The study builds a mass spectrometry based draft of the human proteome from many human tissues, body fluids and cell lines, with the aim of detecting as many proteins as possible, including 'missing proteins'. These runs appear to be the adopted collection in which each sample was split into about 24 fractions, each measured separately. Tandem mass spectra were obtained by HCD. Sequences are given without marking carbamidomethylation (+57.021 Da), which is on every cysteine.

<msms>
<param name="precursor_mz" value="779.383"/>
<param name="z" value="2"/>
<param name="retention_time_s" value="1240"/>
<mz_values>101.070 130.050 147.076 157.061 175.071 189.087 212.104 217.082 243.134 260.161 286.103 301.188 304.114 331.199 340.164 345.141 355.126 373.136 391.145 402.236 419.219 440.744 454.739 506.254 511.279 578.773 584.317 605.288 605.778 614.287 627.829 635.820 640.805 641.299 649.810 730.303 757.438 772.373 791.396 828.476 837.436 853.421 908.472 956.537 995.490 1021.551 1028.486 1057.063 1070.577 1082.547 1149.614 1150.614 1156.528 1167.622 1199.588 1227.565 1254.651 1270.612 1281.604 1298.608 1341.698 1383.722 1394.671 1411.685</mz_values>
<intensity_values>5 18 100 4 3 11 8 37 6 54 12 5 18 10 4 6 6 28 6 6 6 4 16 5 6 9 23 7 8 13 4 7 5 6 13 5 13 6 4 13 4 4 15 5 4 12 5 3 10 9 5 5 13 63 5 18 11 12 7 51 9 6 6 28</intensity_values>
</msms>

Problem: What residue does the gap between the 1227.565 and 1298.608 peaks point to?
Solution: Spacing 71.043 -> alanine (A), residue mass 71.037.

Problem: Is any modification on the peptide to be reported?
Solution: No, nothing to report.

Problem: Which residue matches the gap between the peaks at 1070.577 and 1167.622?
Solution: For a gap of 97.045, the match is proline (P), with residue mass 97.053.

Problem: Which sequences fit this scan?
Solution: TDSSPNQARAQAALQ - very strong

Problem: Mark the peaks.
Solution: y1 +Q 147.076; y2 +L 260.161; y3 +A 331.199; y4 +A 402.236; y7 +RAQ 757.438; y8 +A 828.476; y9 +Q 956.537; y10 +N 1070.577; y11 +P 1167.622; y11^2+ 584.317; y12 +S 1254.651; y12^2+ 627.829; y13 +S 1341.698; b2 +TD 217.082; b3 +S 304.114; b4 +S 391.145; b7 +PNQ 730.303; b10 +ARA 1028.486; b11 +Q 1156.528; b11^2+ 578.773; b12 +A 1227.565; b12^2+ 614.287; b13 +A 1298.608; b13^2+ 649.810; b14 +L 1411.685; y1-NH3 130.050; y2-NH3 243.134; y11-NH3 1150.614; b3-H2O 286.103; b4-H2O 373.136; b12-H2O^2+ 605.288; b12-NH3^2+ 605.778; b13-NH3 1281.604; b13-H2O^2+ 640.805; b13-NH3^2+ 641.299; b14-NH3 1394.671; a2 189.087; a13 1270.612; SS-H2O internal 157.061; SS internal 175.071; PN internal 212.104; PNQ internal 340.164; imm(Q) 101.070

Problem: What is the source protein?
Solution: Polypyrimidine tract-binding protein 1 (PTBP1, P26599), residues 138 to 152.

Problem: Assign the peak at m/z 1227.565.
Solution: m/z: 1227.565 | Ion: b12 | Description: the first 12 residues (TDSSPNQARAQA), charge 1+